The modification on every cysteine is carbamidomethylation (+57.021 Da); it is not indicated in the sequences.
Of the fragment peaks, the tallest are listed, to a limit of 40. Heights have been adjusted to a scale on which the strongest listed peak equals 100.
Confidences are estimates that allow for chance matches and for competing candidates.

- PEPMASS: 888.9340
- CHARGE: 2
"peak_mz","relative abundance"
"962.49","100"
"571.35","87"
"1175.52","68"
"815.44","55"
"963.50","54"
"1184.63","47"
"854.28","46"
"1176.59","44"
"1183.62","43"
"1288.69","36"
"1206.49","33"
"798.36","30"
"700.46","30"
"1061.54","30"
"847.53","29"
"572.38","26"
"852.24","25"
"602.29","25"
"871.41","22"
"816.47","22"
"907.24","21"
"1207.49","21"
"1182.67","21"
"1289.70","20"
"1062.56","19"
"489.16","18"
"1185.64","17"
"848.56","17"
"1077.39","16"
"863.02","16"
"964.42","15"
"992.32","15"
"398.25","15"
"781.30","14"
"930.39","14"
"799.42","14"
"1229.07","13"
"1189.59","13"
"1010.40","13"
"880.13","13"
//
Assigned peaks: [(489.16, "b4"), (571.35, "y5"), (572.38, "y5 isotope"), (602.29, "b5"), (700.46, "y6"), (798.36, "b7-17"), (799.42, "b7-17 isotope"), (815.44, "b7"), (816.47, "b7 isotope"), (847.53, "y7"), (848.56, "y7 isotope"), (880.13, "p-18^2"), (930.39, "b8"), (962.49, "y8"), (963.50, "y8 isotope"), (1061.54, "y9"), (1062.56, "y9 isotope"), (1077.39, "b9"), (1175.52, "y10"), (1176.59, "y10 isotope"), (1206.49, "b10"), (1207.49, "b10 isotope"), (1288.69, "y11"), (1289.70, "y11 isotope")]
Possible peptides:
1. NDCVINVDFEPVSLR	confident
PTMs: only the fixed ones
Calculated monoisotopic mass: 1775.8512 Da
Share of listed intensity explained: 70%
Observed mass: 1775.853 Da
Residues the ladder does not order: N1-V4, P11-R15

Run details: Species: Magallana gigas. Sample details: material: gill mitochondria; extract: phosphoprotein-enriched mitochondrial proteins. enzyme=trypsin. The fragment scans are low resolution (about ±0.5 m/z).